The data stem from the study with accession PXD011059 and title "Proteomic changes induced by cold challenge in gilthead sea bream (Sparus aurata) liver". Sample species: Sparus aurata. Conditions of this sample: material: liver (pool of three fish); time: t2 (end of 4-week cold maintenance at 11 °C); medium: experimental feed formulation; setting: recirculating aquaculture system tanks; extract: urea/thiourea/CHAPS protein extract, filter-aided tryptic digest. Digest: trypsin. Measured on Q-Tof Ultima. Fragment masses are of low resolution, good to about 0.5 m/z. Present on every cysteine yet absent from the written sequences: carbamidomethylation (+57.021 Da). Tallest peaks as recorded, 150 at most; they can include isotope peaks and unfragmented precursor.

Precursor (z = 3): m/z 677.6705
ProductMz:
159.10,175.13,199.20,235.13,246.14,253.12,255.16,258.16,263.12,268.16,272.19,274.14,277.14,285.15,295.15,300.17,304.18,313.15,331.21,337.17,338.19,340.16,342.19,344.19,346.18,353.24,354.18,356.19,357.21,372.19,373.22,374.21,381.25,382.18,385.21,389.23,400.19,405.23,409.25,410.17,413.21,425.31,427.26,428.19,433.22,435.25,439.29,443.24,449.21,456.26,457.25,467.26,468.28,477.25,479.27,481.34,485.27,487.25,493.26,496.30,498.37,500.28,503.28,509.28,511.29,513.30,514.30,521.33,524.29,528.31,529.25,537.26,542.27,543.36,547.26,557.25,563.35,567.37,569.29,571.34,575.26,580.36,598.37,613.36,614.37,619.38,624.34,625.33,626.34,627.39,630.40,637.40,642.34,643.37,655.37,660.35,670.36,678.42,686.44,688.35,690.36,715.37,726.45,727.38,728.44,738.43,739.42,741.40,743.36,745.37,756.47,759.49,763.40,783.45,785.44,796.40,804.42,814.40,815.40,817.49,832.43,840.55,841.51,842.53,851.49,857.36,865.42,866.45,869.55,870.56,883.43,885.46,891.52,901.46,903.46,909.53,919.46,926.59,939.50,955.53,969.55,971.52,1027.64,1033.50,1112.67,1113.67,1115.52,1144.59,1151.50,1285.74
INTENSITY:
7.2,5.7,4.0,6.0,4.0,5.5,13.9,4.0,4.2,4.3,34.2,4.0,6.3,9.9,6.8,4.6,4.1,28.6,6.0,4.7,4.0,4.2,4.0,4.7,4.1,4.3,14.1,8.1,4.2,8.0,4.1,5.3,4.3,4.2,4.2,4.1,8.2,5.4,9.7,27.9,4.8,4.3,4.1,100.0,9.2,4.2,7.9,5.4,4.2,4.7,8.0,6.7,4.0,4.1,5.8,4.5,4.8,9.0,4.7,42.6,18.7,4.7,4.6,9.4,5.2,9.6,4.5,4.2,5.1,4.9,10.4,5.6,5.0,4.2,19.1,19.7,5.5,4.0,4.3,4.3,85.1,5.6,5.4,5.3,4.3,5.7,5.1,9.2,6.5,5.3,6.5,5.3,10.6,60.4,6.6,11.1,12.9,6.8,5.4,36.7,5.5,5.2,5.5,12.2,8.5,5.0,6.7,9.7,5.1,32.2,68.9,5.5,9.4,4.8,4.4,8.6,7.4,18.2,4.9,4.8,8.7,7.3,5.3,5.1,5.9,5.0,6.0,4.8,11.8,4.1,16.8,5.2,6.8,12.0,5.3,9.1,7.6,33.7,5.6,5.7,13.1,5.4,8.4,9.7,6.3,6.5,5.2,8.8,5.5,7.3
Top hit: (fo)-FHDFLGSSWGILFSHPR 0.85 / none of these 0.15
Monoisotopic mass: 2029.9799 Da
Mass error: +4.8 ppm
Bonds covered: 15 of 16
Organism: Sparus aurata
Observed mass: 2029.990 Da
Peak labels:
* 428.19 = b3
* 575.26 = b4
* 756.47 = y6
* 643.37 = y5
* 496.30 = y4
* 688.35 = b5
* 272.19 = y2
* 926.59 = y8
* 745.37 = b6
* 313.15 = b2
* 410.17 = b3-H2O
* 557.25 = b4-H2O or y9(2+)
* 547.26 = a4
* 814.40 = b7-H2O
* 255.16 = y2-NH3
* 670.36 = b5-H2O
* 727.38 = b6-H2O
* 901.46 = b8-H2O
* 869.55 = y7
* 660.35 = a5
* 285.15 = a2
* 409.25 = y3
* 625.33 = y5-H2O
* 909.53 = y8-NH3
* 832.43 = b7
* 400.19 = a3
* 919.46 = b8
* 159.10 = imm. W
* 295.15 = b2-H2O
* 1112.67 = y9
* 175.13 = y1
* 738.43 = y6-H2O
* 815.40 = b7-H2O M+1
* 870.56 = y7 M+1